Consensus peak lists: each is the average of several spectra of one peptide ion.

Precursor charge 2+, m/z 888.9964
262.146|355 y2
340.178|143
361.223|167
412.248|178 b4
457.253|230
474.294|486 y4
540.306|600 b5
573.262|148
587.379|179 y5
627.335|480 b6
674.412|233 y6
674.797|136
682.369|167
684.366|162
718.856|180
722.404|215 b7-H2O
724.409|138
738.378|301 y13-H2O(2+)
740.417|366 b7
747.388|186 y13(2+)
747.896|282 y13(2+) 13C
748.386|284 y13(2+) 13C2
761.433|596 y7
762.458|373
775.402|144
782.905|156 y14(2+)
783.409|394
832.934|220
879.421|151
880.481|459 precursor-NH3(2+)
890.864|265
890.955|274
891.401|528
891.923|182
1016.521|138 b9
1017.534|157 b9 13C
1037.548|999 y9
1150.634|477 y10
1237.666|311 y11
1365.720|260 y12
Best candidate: LVAQQSLFESSILVSR
Assignment confidence: 99%
Modifications: none | Monoisotopic mass: 1775.9781 Da | Intensity explained: 66% | From protein: Transcription termination factor MTERF4, chloroplastic (MTERF4, B6TGN4)

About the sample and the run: Taxon: Zea mays. Precursors were fragmented using CID.